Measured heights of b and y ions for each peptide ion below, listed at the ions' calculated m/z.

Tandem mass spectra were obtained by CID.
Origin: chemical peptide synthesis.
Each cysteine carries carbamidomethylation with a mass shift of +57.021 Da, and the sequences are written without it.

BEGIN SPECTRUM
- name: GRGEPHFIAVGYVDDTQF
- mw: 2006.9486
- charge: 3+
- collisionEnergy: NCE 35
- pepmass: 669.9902
m/z	abundance	Annotation
214.1299	2	b2+
249.1270	4	b5++
271.1513	3	b3+
294.1448	43	y2+
317.6564	10	b6++
391.1906	38	b7++
395.1925	15	y3+
400.1939	30	b4+
447.7327	86	b8++
483.2512	170	b9++
497.2467	16	b5+
510.2195	29	y4+
532.7855	143	b10++
561.2961	112	b11++
625.2464	86	y5+
634.3056	92	b6+
642.8278	329	b12++
692.3621	278	b13++
724.3148	82	y6+
749.8755	219	b14++
756.3619	27	y13++
781.3740	45	b7+
804.8883	38	y14++
807.3890	281	b15++
857.9128	243	b16++
869.4096	20	y15++
887.3781	26	y7+
894.4581	30	b8+
897.9203	21	y16++
921.9421	999	b17++
944.3996	52	y8+
965.4952	8	b9+
1043.4680	31	y9+
1064.5636	5	b10+
1114.5051	7	y10+
1121.5851	5	b11+
1227.5892	7	y11+
1284.6484	1	b12+
1511.7166	1	y13+
END SPECTRUM

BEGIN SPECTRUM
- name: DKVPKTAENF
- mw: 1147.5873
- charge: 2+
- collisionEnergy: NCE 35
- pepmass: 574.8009
m/z	abundance	Annotation
166.0863	3	y1+
244.1292	131	b2+
280.1292	22	y2+
343.1976	307	b3+
370.7187	1	b7++
403.7058	2	y7++
409.1718	4	y3+
435.2400	5	b8++
440.2504	11	b4+
453.2400	6	y8++
480.2089	6	y4+
492.2614	62	b9++
517.2875	116	y9++
568.3453	6	b5+
581.2566	4	y5+
669.3930	10	b6+
709.3515	14	y6+
740.4301	23	b7+
806.4043	999	y7+
869.4727	47	b8+
905.4727	229	y8+
983.5156	10	b9+
1033.5676	1	y9+
END SPECTRUM

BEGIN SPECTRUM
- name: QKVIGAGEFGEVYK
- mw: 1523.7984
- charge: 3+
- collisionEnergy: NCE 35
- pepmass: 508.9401
m/z	abundance	Annotation
147.1128	20	y1+
178.6183	1	b3++
205.1259	12	y3++
235.1603	4	b4++
257.1608	4	b2+
298.1579	10	y5++
299.1896	40	b6++
310.1761	148	y2+
327.7003	41	b7++
356.2292	23	b3+
371.6921	601	y6++
392.2216	442	b8++
409.2445	136	y3+
436.2134	62	y7++
464.7242	172	y8++
465.7558	457	b9++
469.3133	76	b4+
494.2665	58	b10++
500.2427	207	y9++
526.3348	15	b5+
528.7535	66	y10++
538.2871	91	y4+
558.7878	51	b11++
585.2955	35	y11++
595.3086	923	y5+
597.3719	139	b6+
608.3220	99	b12++
634.8297	25	y12++
654.3933	83	b7+
689.8537	83	b13++
698.8772	19	y13++
742.3770	999	y6+
783.4359	191	b8+
871.4196	70	y7+
928.4411	96	y8+
930.5043	13	b9+
987.5258	1	b10+
999.4782	3	y9+
1056.4996	8	y10+
1116.5684	2	b11+
1169.5837	1	y11+
1215.6368	1	b12+
END SPECTRUM

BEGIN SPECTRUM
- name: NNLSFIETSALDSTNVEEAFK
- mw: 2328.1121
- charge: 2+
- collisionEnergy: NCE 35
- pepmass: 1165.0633
m/z	abundance	Annotation
342.1772	16	b3+
365.2183	31	y3+
429.2092	24	b4+
494.2609	75	y4+
570.2644	3	y10++
576.2776	18	b5+
623.3035	176	y5+
626.8064	10	y11++
662.3250	3	y12++
689.3617	92	b6+
722.3719	74	y6+
756.3648	7	y14++
818.4043	78	b7+
820.8861	7	y15++
836.4149	255	y7+
877.4282	10	y16++
919.4520	119	b8+
937.4625	210	y8+
950.9623	6	y17++
994.4784	15	y18++
1006.4840	81	b9+
1024.4945	547	y9+
1051.0204	35	y19++
1077.5211	122	b10+
1108.0419	34	y20++
1139.5215	999	y10+
1190.6052	193	b11+
1252.6056	797	y11+
1305.6321	248	b12+
1323.6427	506	y12+
1392.6642	117	b13+
1410.6747	470	y13+
1493.7118	84	b14+
1511.7224	432	y14+
1607.7548	46	b15+
1640.7650	498	y15+
1706.8231	182	b16+
1753.8490	212	y16+
1835.8657	81	b17+
1900.9175	85	y17+
1964.9083	70	b18+
1987.9495	87	y18+
END SPECTRUM

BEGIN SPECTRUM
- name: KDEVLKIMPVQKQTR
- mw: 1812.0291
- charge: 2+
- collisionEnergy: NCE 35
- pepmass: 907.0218
m/z	abundance	Annotation
373.1718	20	b3+
404.2252	12	y3+
428.7536	2	y7++
472.2402	40	b4+
479.2755	1	b8++
494.2738	5	y8++
532.3202	42	y4+
585.3243	218	b5+
614.8633	36	y10++
641.3654	4	b11++
660.3787	43	y5+
671.4054	44	y11++
713.4192	221	b6+
720.9396	67	y12++
759.4471	22	y6+
769.4421	12	b13++
785.4609	602	y13++
819.9660	11	b14++
826.5033	297	b7+
842.9744	249	y14++
856.4999	920	y7+
957.5438	328	b8+
987.5404	999	y8+
1054.5966	7	b9+
1100.6245	761	y9+
1153.6649	24	b10+
1228.7195	370	y10+
1281.7235	30	b11+
1341.8035	149	y11+
1409.8185	21	b12+
1440.8719	27	y12+
1537.8771	2	b13+
1569.9146	4	y13+
1638.9247	17	b14+
1684.9414	3	y14+
END SPECTRUM

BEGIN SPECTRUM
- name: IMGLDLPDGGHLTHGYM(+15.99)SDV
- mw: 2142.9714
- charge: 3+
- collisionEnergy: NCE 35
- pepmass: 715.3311
m/z	abundance	Annotation
233.1132	4	y2+
245.1318	48	b2+
302.1533	30	b3+
320.1452	2	y3+
415.2374	17	b4+
463.1896	7	y8++
467.1806	17	y4+
519.7317	5	y9++
530.2643	43	b5+
588.2611	18	y10++
610.3106	53	b12++
616.7719	36	y11++
630.2440	30	y5+
643.3484	50	b6+
645.2826	86	y12++
660.8345	90	b13++
687.2654	229	y6+
702.7961	39	y13++
729.3639	5	b14++
740.4011	14	b7+
751.3224	257	y14++
757.8746	13	b15++
807.8645	77	y15++
824.3243	15	y7+
839.4063	28	b16++
855.4280	21	b8+
865.3779	285	y16++
912.4495	8	b9+
912.9240	27	b17++
921.9200	54	y17++
950.4307	999	y18++
956.4400	14	b18++
969.4710	8	b10+
1015.9509	72	y19++
1038.4561	7	y9+
1175.5150	1	y10+
1219.6140	4	b12+
1232.5365	3	y11+
1289.5579	8	y12+
1404.5848	2	y13+
1501.6376	5	y14+
END SPECTRUM

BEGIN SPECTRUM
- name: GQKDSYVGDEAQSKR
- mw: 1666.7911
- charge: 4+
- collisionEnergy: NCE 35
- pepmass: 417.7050
m/z	abundance	Annotation
152.1106	1	y2++
173.4397	2	y4+++
175.1190	5	y1+
186.0873	8	b2+
195.6266	1	y3++
215.1082	1	b4++
240.1329	1	y6+++
258.6243	3	b5++
259.6559	1	y4++
278.4753	2	y7+++
295.1745	19	y5++
297.4824	30	y8+++
303.2139	2	y2+
314.1823	8	b3+
330.5052	193	y9+++
340.1559	38	b6++
359.6957	42	y6++
384.8596	11	y10+++
389.6901	100	b7++
390.2459	53	y3+
418.2009	1	b8++
429.2092	5	b4+
445.7200	999	y8++
452.2126	2	y12+++
475.7143	4	b9++
494.9109	285	y13+++
495.2542	285	y9++
498.5671	1	b14+++
516.2413	8	b5+
518.3045	6	y4+
537.5972	1	y14+++
540.2357	3	b10++
576.7858	7	y10++
589.3416	6	y5+
620.3018	1	y11++
677.8153	2	y12++
679.3046	77	b6+
718.3842	1	y6+
778.3730	5	b7+
835.3945	1	b8+
890.4326	1	y8+
950.4214	1	b9+
END SPECTRUM

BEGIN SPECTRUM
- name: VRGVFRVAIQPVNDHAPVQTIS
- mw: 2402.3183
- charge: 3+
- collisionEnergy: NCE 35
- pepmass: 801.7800
m/z	abundance	Annotation
256.1768	3	b2+
280.1712	5	b5++
313.1983	1	b3+
320.1816	1	y3+
358.2217	3	b6++
407.7560	2	b7++
412.2667	4	b4+
443.2745	5	b8++
448.2402	10	y4+
484.2458	1	y9++
499.8165	15	b9++
541.2673	4	y10++
547.3086	3	y5+
563.8458	131	b10++
612.3722	3	b11++
639.3279	3	y12++
644.3614	105	y6+
661.9064	33	b12++
703.3572	4	y13++
776.4413	145	b14++
814.5046	6	b7+
844.9520	310	y16++
844.9708	310	b15++
852.4574	26	y8+
880.4894	999	b16++
885.5417	2	b8+
923.0025	3	y17++
929.0157	14	b17++
967.4843	9	y9+
978.5499	162	b18++
996.5367	2	y18++
998.6258	3	b9+
1042.5792	73	b19++
1046.0709	1	y19++
1074.5817	35	y20++
1081.5272	6	y10+
1093.1030	15	b20++
1126.6843	3	b10+
1149.6451	2	b21++
1152.6322	1	y21++
1180.5957	1	y11+
1223.7372	1	b11+
1277.6484	16	y12+
1322.8055	1	b12+
1405.7070	1	y13+
1436.8485	1	b13+
1518.7911	1	y14+
1551.8754	4	b14+
1589.8282	1	y15+
END SPECTRUM